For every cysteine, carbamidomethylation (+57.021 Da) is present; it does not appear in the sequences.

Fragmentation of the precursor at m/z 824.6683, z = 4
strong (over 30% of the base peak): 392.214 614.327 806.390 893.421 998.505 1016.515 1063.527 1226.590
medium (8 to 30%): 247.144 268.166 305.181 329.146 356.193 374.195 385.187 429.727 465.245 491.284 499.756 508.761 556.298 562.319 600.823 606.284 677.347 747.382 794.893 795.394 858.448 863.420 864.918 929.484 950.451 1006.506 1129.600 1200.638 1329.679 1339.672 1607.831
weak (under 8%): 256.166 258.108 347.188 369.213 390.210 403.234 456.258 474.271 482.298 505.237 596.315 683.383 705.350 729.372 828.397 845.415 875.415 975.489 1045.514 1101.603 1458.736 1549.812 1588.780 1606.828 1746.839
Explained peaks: 305.181 is y3, 392.214 is y4, 491.284 is y5, 562.319 is y6, 677.347 is y7, 806.390 is y8, 893.421 is y9, 1006.506 is y10, 1063.527 is y11, 1226.590 is y12, 1339.672 is y13, 1549.812 is y15, 1606.828 is y16, 456.258 is b4, 614.327 is b6, 356.193 is b7++, 858.448 is b8, 429.727 is b8++, 929.484 is b9, 465.245 is b9++, 1016.515 is b10, 508.761 is b10++, 1129.600 is b11, 1200.638 is b12, 600.823 is b12++, 1329.679 is b13, 729.372 is b14++, 1588.780 is b15, 794.893 is b15++, 845.415 is b16++, 1746.839 is b17, 875.415 is y9-H2O, 1045.514 is y11-H2O, 975.489 is y19-NH3++, 596.315 is b6-H2O, 347.188 is b7-H2O++, 998.505 is b10-H2O, 499.756 is b10-H2O++, 556.298 is b11-H2O++, 864.918 is b17-H2O++, 1101.603 is a11, 258.108 is int(EQ), 268.166 is int(GPL), 329.146 is int(AEQ), 369.213 is int(TGPL), 795.394 is b15++ iso1, 1607.831 is y16 iso1
Possible sequences:
  RAVEGTPFASLAEQMTGPLIYGISEDAVSSAK | high
Modifications: none | Monoisotopic mass: 3294.6442 Da | Backbone bonds with an ion: 24 of 31 | Protein match: Large ribosomal subunit protein uL10 (rplJ, Q0K604) | Protein's organism: Cupriavidus necator | Observed mass: 3294.644 Da | Residues the ladder does not order: R1-E4, G5-T6, P18-L19, S30-K32

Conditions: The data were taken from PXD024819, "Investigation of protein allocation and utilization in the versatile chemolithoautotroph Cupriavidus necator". Sample: Cupriavidus necator H16. Sample conditions: strain: H16 (DSM 428); genome: GCA_000009285.2; material: whole cells; setting: chemostat steady state; medium: minimal medium, ammonium limitation (fructose carbon source); dilution rate: 0.20 per hour. Digestion protease: trypsin. Instrument = Q Exactive HF; fragmentation = HCD.